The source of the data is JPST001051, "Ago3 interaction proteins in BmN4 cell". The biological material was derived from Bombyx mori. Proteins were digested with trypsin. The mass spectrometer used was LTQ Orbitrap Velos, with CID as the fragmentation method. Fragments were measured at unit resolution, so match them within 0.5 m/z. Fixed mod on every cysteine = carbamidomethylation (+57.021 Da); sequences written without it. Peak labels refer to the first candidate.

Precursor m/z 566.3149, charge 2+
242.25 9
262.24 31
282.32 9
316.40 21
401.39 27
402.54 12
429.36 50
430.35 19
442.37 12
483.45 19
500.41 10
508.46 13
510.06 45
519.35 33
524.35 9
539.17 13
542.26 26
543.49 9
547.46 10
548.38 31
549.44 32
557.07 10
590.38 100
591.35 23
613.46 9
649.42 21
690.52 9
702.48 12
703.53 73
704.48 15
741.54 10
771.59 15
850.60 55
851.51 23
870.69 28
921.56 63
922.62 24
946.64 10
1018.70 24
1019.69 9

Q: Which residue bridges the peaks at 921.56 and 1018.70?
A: The gap comes to 97.14. The residue that fits is proline (P), residue mass 97.05.

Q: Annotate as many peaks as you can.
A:
590.38	y(5)
703.53	y(6)
921.56	y(8)
850.60	y(7)
429.36	b(4)
510.06	y(9)(2+)
519.35	y(4)
262.24	y(2)
870.69	b(8)
401.39	a(4)
1018.70	y(9)
922.62	y(8)+i
851.51	y(7)+i
591.35	y(5)+i
430.35	b(4)+i
704.48	y(6)+i
741.54	b(7)
524.35	b(5)-H2O
282.32	b(3)
613.46	b(6)
1019.69	y(9)+i

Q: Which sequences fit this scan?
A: IPAFLAQESR
How sure: 99%
Close rivals: n/a

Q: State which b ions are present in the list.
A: b3, b4, b6, b7 and b8.

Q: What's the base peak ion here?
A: The peak at m/z 590.38 comes from y(5), that is, the last 5 residues (AQESR), charge 1+.

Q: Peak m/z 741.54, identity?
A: The peak at m/z 741.54 is assigned to b(7), which represents the first 7 residues (IPAFLAQ), charge 1+.